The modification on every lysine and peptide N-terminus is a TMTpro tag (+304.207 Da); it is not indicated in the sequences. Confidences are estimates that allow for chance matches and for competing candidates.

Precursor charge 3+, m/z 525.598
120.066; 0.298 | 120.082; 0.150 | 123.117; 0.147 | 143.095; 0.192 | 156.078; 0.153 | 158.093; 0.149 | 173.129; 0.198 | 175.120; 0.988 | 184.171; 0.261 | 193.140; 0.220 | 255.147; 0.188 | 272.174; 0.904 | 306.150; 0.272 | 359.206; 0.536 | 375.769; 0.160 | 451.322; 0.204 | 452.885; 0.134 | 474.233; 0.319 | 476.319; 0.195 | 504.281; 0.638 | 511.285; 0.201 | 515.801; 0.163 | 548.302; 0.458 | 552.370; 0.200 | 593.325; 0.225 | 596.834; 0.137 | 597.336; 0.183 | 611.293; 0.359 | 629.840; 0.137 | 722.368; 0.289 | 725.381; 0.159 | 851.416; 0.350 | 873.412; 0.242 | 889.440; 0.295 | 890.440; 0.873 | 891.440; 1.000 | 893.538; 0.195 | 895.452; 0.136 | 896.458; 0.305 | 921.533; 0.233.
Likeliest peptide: GGSSEELHDSPR (confident)
Bonds covered: 8 of 11
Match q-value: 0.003
Protein: Hepatoma-derived growth factor-related protein 2 (Hdgfl2, Q3UMU9)
Protein positions: 626-637
Neutral mass: 1573.772 Da
Residues whose order the peaks leave open: G1-S4
Fragment matches: y1 175.120; y2 272.174; y3 359.206; y4 474.233; y5 611.293; y5++ 306.150; b4 593.325; b5 722.368; b6 851.416; y1-NH3 158.093; y2-NH3 255.147

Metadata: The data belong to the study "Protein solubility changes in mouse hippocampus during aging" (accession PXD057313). The specimen is from Mus musculus. Sample details: run type: fraction series; material: hippocampus; fraction: 14. The proteins underwent trypsin digestion. Instrument and fragmentation method: Orbitrap Exploris 480, HCD.